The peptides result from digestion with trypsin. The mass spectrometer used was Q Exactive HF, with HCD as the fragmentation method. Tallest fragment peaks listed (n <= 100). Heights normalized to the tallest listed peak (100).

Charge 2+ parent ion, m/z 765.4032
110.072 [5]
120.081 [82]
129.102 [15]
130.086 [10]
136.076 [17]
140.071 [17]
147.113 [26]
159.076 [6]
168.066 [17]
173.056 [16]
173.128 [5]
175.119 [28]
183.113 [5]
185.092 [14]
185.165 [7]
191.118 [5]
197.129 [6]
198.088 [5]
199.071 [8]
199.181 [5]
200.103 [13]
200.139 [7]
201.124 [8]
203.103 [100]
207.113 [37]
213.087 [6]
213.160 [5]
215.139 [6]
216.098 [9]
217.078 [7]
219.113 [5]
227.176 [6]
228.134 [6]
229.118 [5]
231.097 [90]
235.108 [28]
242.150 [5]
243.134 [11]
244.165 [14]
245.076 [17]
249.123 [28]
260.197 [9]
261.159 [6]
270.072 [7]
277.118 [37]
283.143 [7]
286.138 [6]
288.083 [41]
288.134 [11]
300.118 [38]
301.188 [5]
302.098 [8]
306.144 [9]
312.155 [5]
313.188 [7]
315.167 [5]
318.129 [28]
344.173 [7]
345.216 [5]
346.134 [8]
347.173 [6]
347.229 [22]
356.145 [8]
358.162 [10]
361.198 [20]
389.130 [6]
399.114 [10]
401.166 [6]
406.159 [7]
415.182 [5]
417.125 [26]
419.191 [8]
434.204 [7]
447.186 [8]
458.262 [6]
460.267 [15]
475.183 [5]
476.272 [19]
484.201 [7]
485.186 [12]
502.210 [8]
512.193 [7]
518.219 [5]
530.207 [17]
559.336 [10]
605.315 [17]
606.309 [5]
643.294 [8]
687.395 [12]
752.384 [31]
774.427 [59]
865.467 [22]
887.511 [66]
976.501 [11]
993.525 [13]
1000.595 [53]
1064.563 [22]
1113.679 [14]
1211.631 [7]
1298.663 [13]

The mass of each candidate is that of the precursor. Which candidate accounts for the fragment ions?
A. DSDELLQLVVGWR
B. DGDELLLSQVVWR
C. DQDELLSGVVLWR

B: DGDELLLSQVVWR. Matching b and y ions: 2 for A, 14 for B and 2 for C.

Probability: 99%
Peak labels: y1 = 175.119; y2 = 361.198; y3 = 460.267; y4 = 559.336; y5 = 687.395; y6 = 774.427; y7 = 887.511; y8 = 1000.595; y9 = 1113.679; b2 = 173.056; b3 = 288.083; b4 = 417.125; b5 = 530.207; b6 = 643.294; y2-NH3 = 344.173; b3-H2O = 270.072; b4-H2O = 399.114; a4 = 389.130; int. GDE = 302.098; int. SQV = 315.167; int. DEL = 358.162; int. GDEL = 415.182